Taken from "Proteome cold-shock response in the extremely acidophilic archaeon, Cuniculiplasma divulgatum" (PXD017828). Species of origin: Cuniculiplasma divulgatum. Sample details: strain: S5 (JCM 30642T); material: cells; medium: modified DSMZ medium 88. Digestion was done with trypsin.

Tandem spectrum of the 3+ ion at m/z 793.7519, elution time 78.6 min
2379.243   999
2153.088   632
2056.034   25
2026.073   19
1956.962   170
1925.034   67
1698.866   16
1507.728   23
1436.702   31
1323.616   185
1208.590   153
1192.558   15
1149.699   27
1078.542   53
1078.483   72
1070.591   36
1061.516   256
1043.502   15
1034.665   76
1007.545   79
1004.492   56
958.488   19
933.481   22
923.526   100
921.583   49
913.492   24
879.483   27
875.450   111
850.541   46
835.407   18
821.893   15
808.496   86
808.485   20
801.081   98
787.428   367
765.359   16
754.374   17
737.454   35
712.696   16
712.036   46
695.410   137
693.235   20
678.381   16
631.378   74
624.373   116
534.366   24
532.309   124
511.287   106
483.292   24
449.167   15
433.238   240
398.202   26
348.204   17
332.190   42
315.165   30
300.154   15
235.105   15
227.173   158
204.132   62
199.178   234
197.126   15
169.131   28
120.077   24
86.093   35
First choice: LIPVSNLIAIDFGEDEVVTQGK + a sodium ion in place of a proton (+21.982 Da) (site open)
Estimated confidence: 90%
Other contenders: none close
Protein match: Uncharacterized protein (CPM_0395, A0A1N5T0J0)
Labelled peaks:
2379.243   999 = prec
2153.088   632 = y20
2056.034   25 = y19
2026.073   19 = ?
1956.962   170 = y18
1925.034   67 = ?
1698.866   16 = ?
1507.728   23 = ?
1436.702   31 = ?
1323.616   185 = ?
1208.590   153 = y11
1192.558   15 = ?
1149.699   27 = ?
1078.542   53 = ?
1078.483   72 = ?
1070.591   36 = ?
1061.516   256 = y10
1043.502   15 = y10-H2O
1034.665   76 = b10
1007.545   79 = ?
1004.492   56 = y9
958.488   19 = ?
933.481   22 = ?
923.526   100 = ?
921.583   49 = b9
913.492   24 = ?
879.483   27 = ?
875.450   111 = y8
850.541   46 = b8
835.407   18 = ?
821.893   15 = y15++
808.496   86 = ?
808.485   20 = ?
801.081   98 = ?
787.428   367 = ?
765.359   16 = y14++
754.374   17 = ?
737.454   35 = b7
712.696   16 = ?
712.036   46 = ?
695.410   137 = ?
693.235   20 = ?
678.381   16 = ?
631.378   74 = y6
624.373   116 = b6
534.366   24 = ?
532.309   124 = y5
511.287   106 = int(PVSNL)
483.292   24 = ?
449.167   15 = int(FGED)
433.238   240 = y4
398.202   26 = int(PVSN)
348.204   17 = ?
332.190   42 = y3
315.165   30 = y3-NH3
300.154   15 = ?
235.105   15 = ?
227.173   158 = b2
204.132   62 = y2
199.178   234 = a2
197.126   15 = ?
169.131   28 = ?
120.077   24 = ?
86.093   35 = ?